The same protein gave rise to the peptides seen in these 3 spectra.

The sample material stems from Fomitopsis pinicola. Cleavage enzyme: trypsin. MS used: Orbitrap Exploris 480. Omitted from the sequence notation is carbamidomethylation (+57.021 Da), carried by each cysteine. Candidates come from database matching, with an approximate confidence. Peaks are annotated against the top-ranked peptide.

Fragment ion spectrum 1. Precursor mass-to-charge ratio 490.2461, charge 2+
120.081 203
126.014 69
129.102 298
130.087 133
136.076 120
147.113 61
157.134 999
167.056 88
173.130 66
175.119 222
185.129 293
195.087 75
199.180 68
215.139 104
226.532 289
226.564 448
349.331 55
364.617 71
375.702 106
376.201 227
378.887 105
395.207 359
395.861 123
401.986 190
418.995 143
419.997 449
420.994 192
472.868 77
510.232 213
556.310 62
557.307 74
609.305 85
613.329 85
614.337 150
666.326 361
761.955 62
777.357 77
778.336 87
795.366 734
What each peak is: 175.119 = y1, 395.207 = y3, 510.232 = y4, 609.305 = y5, 666.326 = y6, 795.366 = y7, 185.129 = b2, 777.357 = y7-H2O, 778.336 = y7-NH3, 157.134 = a2, 136.076 = immonium Y
Call: AIEGVDYGR, 0.99

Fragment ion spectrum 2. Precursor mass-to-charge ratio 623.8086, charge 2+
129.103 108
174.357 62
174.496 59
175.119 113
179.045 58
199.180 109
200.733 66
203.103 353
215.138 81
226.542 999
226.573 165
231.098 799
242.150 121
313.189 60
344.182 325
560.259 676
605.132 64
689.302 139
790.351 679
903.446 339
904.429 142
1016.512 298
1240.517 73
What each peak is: 175.119 = y1, 560.259 = y4, 689.302 = y5, 790.351 = y6, 903.446 = y7, 1016.512 = y8, 231.098 = b2, 344.182 = b3, 203.103 = a2, 215.138 = internal LT
Call: TELLTEPQCR, 0.99

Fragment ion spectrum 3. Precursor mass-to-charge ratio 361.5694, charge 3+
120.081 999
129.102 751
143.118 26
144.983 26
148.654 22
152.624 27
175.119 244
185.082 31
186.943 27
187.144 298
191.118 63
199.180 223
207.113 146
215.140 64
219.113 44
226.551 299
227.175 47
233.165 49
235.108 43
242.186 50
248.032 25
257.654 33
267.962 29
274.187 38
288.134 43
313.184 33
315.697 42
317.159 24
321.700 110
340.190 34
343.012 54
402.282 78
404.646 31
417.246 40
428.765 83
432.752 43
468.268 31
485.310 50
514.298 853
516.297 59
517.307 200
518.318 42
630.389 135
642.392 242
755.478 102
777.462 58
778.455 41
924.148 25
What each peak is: 175.119 = y1, 417.246 = y3, 514.298 = y4, 257.654 = y4^2+, 642.392 = y5, 321.700 = y5^2+, 755.478 = y6, 428.765 = y7^2+, 485.310 = y8^2+, 227.175 = b2, 313.184 = y5-NH3^2+, 199.180 = a2, 340.190 = internal PLE
Call: LLTLKPLER, 0.99
Probable second peptide in the scan: FASFIDKVR/3 at m/z 361.54, with 219.113 = b2, 274.187 = y2, 402.282 = y3, 517.307 = y4, 630.389 = y5, 777.462 = y6

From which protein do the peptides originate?
arginine--tRNA ligase (FOMPIDRAFT_1119011, S8FVF7, Fomitopsis schrenkii).

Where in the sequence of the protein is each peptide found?
AIEGVDYGR (62-70), TELLTEPQCR (519-528), LLTLKPLER (602-610).

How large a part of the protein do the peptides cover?
They account for 28 of the protein's 611 residues (5%).